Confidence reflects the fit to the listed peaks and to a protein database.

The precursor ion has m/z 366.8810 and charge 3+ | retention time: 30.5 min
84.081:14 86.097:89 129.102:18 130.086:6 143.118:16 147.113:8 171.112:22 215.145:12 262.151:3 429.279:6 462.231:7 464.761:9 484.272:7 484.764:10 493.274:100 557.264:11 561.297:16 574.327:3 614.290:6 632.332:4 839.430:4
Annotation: 147.113 -> y1 +K | 429.279 -> y4 +GPK | 215.145 -> y4²⁺ | 464.761 -> y8²⁺ | 493.274 -> y9²⁺ +G | 171.112 -> b2 +LG | 129.102 -> y1-H2O | 130.086 -> y1-NH3 | 484.272 -> y9-H2O²⁺ | 484.764 -> y9-NH3²⁺ | 143.118 -> a2 | 84.081 -> imm. K-NH3 | 86.097 -> imm. L/I
Assignment: LGVREDGPKK
Reliability: 90%
Modified residues: none; Mass error: +1.7 ppm; Backbone bonds with an ion: 4 of 9; Neutral mass: 1097.621 Da; Residues whose order the peaks leave open: V3-D6, G7-K9

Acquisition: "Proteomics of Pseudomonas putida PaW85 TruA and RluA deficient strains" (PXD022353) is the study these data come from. Sample origin: Pseudomonas putida KT2440. The sample: strain: PaW85 (KT2440 isogenic); material: whole cells; genotype: wild type; medium: M9 glucose + casamino acids; time: mid-log phase. The peptides result from digestion with trypsin. Source instrument: LTQ Orbitrap XL.